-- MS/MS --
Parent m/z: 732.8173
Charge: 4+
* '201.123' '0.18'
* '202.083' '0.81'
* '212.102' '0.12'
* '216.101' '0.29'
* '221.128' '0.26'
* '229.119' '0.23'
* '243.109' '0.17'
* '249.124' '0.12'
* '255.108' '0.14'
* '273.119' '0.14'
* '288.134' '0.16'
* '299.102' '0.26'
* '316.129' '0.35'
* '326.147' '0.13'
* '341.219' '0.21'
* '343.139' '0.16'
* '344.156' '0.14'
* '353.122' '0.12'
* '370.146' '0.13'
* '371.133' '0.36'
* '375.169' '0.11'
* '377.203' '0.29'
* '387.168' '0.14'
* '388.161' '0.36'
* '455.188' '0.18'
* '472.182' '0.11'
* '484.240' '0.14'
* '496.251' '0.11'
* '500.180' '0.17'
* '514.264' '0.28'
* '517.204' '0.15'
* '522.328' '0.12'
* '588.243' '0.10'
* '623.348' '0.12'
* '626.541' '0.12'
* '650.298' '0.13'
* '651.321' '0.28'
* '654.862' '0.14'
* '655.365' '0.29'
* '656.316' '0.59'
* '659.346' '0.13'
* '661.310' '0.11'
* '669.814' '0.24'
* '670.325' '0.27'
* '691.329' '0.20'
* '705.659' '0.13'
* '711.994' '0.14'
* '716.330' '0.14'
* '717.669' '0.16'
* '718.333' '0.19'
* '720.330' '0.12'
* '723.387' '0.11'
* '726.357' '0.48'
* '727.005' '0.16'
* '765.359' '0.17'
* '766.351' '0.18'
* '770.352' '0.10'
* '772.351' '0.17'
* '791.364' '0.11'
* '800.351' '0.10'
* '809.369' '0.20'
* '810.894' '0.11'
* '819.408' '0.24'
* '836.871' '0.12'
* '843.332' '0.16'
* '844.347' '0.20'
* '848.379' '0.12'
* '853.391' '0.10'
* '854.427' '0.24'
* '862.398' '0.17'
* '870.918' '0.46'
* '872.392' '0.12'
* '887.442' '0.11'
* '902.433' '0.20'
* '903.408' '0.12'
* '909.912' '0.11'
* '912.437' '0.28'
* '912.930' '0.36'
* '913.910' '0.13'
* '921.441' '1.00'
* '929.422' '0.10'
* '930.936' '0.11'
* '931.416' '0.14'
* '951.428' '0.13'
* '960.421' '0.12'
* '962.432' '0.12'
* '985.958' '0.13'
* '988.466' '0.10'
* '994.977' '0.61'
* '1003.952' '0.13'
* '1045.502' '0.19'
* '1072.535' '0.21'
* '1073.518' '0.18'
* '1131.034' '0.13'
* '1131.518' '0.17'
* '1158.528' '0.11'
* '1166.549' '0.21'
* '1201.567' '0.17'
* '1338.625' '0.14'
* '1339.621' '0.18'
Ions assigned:
377.203	y3
514.264	y4
651.321	y5
765.359	y6
902.433	y7
1072.535	y9
1201.567	y10
1338.625	y11
669.814	y11++
726.357	y12++
819.408	y14++
870.918	y15++
921.441	y16++
994.977	y17++
202.083	b2
388.161	b3
517.204	b4
588.243	b5
496.251	y4-H2O
249.124	y4-NH3++
661.310	y11-NH3++
810.894	y14-NH3++
862.398	y15-NH3++
912.437	y16-H2O++
912.930	y16-NH3++
985.958	y17-H2O++
370.146	b3-H2O
371.133	b3-NH3
500.180	b4-NH3
243.109	internal-AGN
288.134	internal-WE-CO
316.129	internal-WE
387.168	internal-WEA
670.325	y11++ iso1
1339.621	y11 iso1
Suggested sequence: SNWEAGNT[+79.9663]FTCSVLHEGLHNHHTEK
Confidence: leaning
Other contenders: SNWEAGNTFT[+79.9663]CSVLHEGLHNHHTEK, doubtful
The fragments leave the site open.
Measured neutral mass: 2927.240 Da

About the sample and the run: Recorded for this sample: organism: Mus musculus; material: G1E-ΔEnh cells, anti-HA pulldown. Instrument | Q Exactive.